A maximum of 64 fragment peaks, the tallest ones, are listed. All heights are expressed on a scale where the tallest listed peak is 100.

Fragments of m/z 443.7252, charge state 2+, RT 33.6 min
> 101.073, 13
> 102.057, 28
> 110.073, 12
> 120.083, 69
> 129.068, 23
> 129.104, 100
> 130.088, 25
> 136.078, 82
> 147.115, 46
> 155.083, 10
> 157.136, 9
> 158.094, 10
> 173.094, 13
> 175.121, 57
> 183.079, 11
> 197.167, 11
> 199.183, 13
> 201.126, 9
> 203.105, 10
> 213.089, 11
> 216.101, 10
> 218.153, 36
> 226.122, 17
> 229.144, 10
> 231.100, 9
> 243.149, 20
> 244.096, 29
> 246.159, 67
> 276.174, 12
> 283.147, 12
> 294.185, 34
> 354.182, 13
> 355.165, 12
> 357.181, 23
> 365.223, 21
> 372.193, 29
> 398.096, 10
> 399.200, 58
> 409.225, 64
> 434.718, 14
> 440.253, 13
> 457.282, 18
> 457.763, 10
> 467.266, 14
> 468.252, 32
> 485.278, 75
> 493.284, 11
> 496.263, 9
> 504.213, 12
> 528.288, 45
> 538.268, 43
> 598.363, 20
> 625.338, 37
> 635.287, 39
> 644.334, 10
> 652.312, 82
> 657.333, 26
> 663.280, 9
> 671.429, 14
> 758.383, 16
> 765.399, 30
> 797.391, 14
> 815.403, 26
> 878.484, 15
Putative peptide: AGTEYAFK, 0.99
Elemental formula: C41H59N9O13
Theoretical neutral mass: 885.4232 Da
Share of listed intensity explained: 39%
Backbone bonds with an ion: 7 of 7
Order taken from the database: none
Ion assignments:
> 101.073, 13 a2
> 102.057, 28 immonium E
> 110.073, 12 none
> 120.083, 69 immonium F
> 129.068, 23 b2
> 129.104, 100 y1-18
> 130.088, 25 y1-17
> 136.078, 82 immonium Y
> 147.115, 46 y1
> 155.083, 10 none
> 157.136, 9 none
> 158.094, 10 none
> 173.094, 13 none
> 175.121, 57 none
> 183.079, 11 none
> 197.167, 11 none
> 199.183, 13 none
> 201.126, 9 none
> 203.105, 10 none
> 213.089, 11 none
> 216.101, 10 none
> 218.153, 36 none
> 226.122, 17 none
> 229.144, 10 none
> 231.100, 9 none
> 243.149, 20 none
> 244.096, 29 none
> 246.159, 67 none
> 276.174, 12 y2-18
> 283.147, 12 none
> 294.185, 34 y2
> 354.182, 13 none
> 355.165, 12 none
> 357.181, 23 none
> 365.223, 21 y3
> 372.193, 29 none
> 398.096, 10 none
> 399.200, 58 y7-18^2
> 409.225, 64 none
> 434.718, 14 p-18^2
> 440.253, 13 none
> 457.282, 18 none
> 457.763, 10 none
> 467.266, 14 none
> 468.252, 32 none
> 485.278, 75 none
> 493.284, 11 none
> 496.263, 9 none
> 504.213, 12 b5-18
> 528.288, 45 y4
> 538.268, 43 none
> 598.363, 20 none
> 625.338, 37 none
> 635.287, 39 none
> 644.334, 10 none
> 652.312, 82 none
> 657.333, 26 y5
> 663.280, 9 none
> 671.429, 14 none
> 758.383, 16 y6
> 765.399, 30 none
> 797.391, 14 y7-18
> 815.403, 26 y7
> 878.484, 15 none

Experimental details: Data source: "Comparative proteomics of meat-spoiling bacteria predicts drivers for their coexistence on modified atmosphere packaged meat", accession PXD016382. The sample: material: bacterial cells; medium: meat simulation medium; time: exponential growth phase. Peptides were generated by digestion with trypsin. Measured on Q Exactive HF-X (HCD).